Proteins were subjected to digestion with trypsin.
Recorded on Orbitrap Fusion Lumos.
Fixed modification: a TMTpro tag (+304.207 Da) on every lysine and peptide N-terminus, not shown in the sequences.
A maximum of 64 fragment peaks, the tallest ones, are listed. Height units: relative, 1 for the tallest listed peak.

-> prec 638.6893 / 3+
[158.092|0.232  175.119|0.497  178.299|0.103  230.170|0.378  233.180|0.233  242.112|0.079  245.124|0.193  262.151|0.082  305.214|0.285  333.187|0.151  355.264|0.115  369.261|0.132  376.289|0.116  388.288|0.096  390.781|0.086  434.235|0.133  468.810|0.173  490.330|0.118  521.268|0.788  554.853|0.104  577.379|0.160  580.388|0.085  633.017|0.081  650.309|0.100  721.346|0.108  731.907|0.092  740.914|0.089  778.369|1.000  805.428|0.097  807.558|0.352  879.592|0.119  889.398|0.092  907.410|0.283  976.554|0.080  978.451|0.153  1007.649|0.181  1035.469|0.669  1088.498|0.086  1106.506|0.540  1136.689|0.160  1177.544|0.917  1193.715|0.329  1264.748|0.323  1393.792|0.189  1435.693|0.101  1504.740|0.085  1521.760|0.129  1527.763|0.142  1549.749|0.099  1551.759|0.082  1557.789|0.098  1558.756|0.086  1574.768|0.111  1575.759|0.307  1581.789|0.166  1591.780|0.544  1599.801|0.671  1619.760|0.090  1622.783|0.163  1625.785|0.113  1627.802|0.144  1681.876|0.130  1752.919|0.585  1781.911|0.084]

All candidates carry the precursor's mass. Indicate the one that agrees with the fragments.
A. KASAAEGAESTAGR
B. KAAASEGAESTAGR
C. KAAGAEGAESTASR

C fits best.

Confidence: very high, 99%
Fragment matches:
* 778.369 = y8
* 1177.544 = y13
* 521.268 = y5
* 1035.469 = y11
* 1106.506 = y12
* 175.119 = y1
* 1193.715 = b7
* 1264.748 = b8
* 305.214 = intact tag
* 907.410 = y9
* 158.092 = y1-NH3
* 245.124 = y2-NH3
* 1393.792 = b9
* 1007.649 = b5
* 468.810 = b4 2+
* 1136.689 = b6
* 978.451 = y10
* 333.187 = y3
* 434.235 = y4
* 369.261 = b1 2+
* 879.592 = b3
* 721.346 = y7
* 650.309 = y6
* 889.398 = y9-H2O
* 731.907 = b10-H2O 2+
* 740.914 = b10 2+
* 1088.498 = y12-H2O
* 262.151 = y2
* 633.017 = precursor-NH3 3+